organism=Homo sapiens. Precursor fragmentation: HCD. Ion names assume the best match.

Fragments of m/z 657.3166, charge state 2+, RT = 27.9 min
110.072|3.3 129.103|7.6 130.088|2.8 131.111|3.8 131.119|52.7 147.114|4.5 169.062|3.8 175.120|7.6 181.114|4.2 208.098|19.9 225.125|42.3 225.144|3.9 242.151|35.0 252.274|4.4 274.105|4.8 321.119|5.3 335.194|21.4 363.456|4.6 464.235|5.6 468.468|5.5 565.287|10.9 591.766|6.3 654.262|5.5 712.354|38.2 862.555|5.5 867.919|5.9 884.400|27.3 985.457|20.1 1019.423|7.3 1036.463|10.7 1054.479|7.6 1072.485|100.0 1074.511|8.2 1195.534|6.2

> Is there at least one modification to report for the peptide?
None.

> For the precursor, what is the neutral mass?
With 1.00728 as the proton mass, (m/z − 1.00728) × 2 = 1312.619 Da.

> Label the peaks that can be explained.
147.114 -> y1 +K; 335.194 -> y3 +ST; 464.235 -> y4 +E; 565.287 -> y5 +T; 712.354 -> y6 +F; 884.400 -> y8 +GD; 985.457 -> y9 +T; 1072.485 -> y10 +S; 242.151 -> b2 +LQ; 129.103 -> y1-H2O; 130.088 -> y1-NH3; 1054.479 -> y10-H2O; 591.766 -> y11-H2O++; 225.125 -> b2-NH3; 274.105 -> int(TGD)

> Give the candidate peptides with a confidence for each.
LQSTGDFTESTK - confident